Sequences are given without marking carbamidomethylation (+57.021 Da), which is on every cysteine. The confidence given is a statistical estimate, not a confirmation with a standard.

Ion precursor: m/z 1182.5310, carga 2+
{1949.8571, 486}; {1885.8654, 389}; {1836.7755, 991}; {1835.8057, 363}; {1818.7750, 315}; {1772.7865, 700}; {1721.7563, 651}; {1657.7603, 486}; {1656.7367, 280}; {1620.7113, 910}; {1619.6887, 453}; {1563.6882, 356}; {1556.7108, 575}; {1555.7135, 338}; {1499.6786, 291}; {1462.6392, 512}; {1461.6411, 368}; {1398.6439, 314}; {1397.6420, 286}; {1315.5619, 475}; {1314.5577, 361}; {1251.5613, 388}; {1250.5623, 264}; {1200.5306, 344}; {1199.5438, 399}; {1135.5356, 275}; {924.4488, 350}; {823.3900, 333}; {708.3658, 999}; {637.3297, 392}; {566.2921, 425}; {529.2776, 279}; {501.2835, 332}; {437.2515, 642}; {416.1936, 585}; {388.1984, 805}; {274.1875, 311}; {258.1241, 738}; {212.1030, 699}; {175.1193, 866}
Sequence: GTAWLDTGTFDQM(+15.99)TDAAEYVR
Probability: 0.99
Runners-up: nothing close
Chemical formula: C102H150N26O37S
Theoretical neutral mass: 2363.0376 Da
Mass error: +4.2 ppm
Explained intensity: 70%
Cleavages seen: 14 of 20
Precursor neutral mass: 2363.047 Da
Assigned peaks:
{1949.8571, 486} ?; {1885.8654, 389} ?; {1836.7755, 991} ?; {1835.8057, 363} y16; {1818.7750, 315} y16-NH3; {1772.7865, 700} ?; {1721.7563, 651} ?; {1657.7603, 486} ?; {1656.7367, 280} ?; {1620.7113, 910} ?; {1619.6887, 453} y14; {1563.6882, 356} ?; {1556.7108, 575} y14-CH4SO isotope; {1555.7135, 338} y14-CH4SO; {1499.6786, 291} ?; {1462.6392, 512} y12 isotope; {1461.6411, 368} y12; {1398.6439, 314} y12-CH4SO isotope; {1397.6420, 286} y12-CH4SO; {1315.5619, 475} y11 isotope; {1314.5577, 361} y11; {1251.5613, 388} y11-CH4SO isotope; {1250.5623, 264} y11-CH4SO; {1200.5306, 344} ?; {1199.5438, 399} y10; {1135.5356, 275} y10-CH4SO; {924.4488, 350} y8; {823.3900, 333} y7; {708.3658, 999} y6; {637.3297, 392} y5; {566.2921, 425} y4; {529.2776, 279} b5; {501.2835, 332} a5; {437.2515, 642} y3; {416.1936, 585} b4; {388.1984, 805} a4; {274.1875, 311} y2; {258.1241, 738} int(AW); {212.1030, 699} b3-H2O; {175.1193, 866} y1

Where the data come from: The specimen is from Microbacterium sp. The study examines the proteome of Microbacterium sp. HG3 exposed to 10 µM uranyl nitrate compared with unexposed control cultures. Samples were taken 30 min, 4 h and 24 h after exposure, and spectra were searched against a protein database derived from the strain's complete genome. Experimental condition: strain: HG3. Proteins were proteolysed with trypsin. The instrument in this experiment was Q Exactive HF.